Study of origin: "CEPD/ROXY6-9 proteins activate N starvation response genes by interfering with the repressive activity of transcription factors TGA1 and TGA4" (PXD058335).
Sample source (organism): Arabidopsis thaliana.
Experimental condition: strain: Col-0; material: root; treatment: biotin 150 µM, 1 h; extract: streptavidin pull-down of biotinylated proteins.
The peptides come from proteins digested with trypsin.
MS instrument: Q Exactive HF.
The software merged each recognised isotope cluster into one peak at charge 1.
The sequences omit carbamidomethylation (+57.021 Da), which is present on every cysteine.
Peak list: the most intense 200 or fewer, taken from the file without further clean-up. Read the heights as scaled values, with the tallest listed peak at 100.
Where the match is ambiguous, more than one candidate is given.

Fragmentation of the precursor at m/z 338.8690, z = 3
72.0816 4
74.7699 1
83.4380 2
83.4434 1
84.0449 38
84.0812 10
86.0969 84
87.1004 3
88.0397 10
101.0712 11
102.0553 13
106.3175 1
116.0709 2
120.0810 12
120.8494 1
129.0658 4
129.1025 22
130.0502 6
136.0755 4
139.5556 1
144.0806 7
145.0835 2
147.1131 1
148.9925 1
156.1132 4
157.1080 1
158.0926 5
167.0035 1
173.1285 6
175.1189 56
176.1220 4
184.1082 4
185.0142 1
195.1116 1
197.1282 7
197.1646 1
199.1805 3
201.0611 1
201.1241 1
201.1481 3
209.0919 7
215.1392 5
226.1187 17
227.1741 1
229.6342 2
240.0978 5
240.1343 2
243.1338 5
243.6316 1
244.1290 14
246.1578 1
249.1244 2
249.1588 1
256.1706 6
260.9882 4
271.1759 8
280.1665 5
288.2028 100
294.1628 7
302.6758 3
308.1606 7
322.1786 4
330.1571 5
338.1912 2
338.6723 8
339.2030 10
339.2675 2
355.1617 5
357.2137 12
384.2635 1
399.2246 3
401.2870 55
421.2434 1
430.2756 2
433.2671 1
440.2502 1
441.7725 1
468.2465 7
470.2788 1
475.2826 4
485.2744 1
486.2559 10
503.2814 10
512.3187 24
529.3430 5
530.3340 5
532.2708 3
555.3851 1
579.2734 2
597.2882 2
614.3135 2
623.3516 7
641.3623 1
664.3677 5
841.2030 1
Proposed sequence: DKLEQLLR (high, 99%)
Modifications: none | Elemental formula: C44H79N13O14 | Matched intensity: 69% | Protein match: Sucrose-phosphate synthase 1 (SPS1, Q94BT0) | Neutral mass: 1013.585 Da | Residues whose order the peaks leave open: D1-K2
Peaks accounted for:
immonium E-H2O	84.0449
immonium K-NH3	84.0812
immonium L/I	86.0969
immonium L/I 13C	87.1004
a1	88.0397
immonium Q	101.0712
immonium E	102.0553
y1-H2O	157.1080
y1-NH3	158.0926
y1	175.1189
y1 13C	176.1220
int. LL-CO	199.1805
y3^2+	201.1481
int. LE-CO	215.1392
b2-H2O	226.1187
int. LL	227.1741
int. LE	243.1338
b4^2+	243.6316
b2	244.1290
y2-NH3	271.1759
y2	288.2028
b3	357.2137
y3-NH3	384.2635
y3	401.2870
y7-NH3^2+	441.7725
b4-H2O	468.2465
b4	486.2559
y4-NH3	512.3187
y4	529.3430
b5-NH3	597.2882
b5	614.3135
y5-NH3	641.3623